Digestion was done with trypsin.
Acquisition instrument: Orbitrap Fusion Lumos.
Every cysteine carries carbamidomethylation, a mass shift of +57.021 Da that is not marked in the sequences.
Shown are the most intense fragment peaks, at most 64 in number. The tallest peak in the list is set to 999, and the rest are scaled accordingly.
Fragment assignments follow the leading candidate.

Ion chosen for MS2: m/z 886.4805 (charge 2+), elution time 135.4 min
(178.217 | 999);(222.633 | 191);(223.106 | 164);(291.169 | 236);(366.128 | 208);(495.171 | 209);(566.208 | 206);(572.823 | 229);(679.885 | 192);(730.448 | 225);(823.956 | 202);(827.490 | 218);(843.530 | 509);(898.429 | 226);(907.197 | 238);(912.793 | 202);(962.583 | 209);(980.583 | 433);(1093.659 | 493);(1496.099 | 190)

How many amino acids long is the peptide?
The peptide has 17 residues.

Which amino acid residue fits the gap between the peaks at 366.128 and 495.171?
Delta = 129.043; match: glutamate (E) (residue mass 129.043).

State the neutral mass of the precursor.
The calculation (m/z − 1.00728) × 2 returns 1770.946 Da.

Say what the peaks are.
223.106 = a2 | 291.169 = y3 | 366.128 = b3 | 495.171 = b4 | 566.208 = b5 | 730.448 = y8 | 843.530 = y9 | 962.583 = y10-H2O | 980.583 = y10 | 1093.659 = y11

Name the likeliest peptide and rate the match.
SYDEAILHLVVAGLGSK
Probability correct: 0.99
Also possible: n/a

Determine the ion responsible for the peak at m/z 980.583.
m/z 980.583 is labelled y10, which refers to the last 10 residues (HLVVAGLGSK), charge 1+.

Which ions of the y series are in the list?
y3, y8, y9, y10 and y11.

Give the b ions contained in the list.
b3, b4 and b5.

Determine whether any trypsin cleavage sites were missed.
No missed cleavages.